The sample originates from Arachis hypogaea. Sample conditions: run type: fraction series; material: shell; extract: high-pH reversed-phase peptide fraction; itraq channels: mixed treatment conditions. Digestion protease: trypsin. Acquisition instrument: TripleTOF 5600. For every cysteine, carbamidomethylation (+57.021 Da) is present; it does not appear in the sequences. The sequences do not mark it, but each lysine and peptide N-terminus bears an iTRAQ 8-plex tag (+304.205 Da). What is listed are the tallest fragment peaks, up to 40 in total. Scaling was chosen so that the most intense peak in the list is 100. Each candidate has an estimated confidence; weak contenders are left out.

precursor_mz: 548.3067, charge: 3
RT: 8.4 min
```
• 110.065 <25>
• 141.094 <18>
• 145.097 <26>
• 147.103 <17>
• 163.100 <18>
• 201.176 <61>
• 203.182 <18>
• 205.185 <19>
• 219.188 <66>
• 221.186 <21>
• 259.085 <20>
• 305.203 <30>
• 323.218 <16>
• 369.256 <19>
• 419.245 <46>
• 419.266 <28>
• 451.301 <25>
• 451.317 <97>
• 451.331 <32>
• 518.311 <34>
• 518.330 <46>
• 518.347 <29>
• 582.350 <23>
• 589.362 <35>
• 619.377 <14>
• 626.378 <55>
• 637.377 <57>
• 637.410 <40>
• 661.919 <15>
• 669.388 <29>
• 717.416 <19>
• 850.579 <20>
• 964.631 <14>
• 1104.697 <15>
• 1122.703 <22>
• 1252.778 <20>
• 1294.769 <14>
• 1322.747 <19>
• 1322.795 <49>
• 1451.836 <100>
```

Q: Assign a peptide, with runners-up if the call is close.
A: NVAQADASMK - 0.99

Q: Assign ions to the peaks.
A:
451.317 → y1
518.330 → b2
582.350 → y2
589.362 → b3
669.388 → y3
717.416 → b4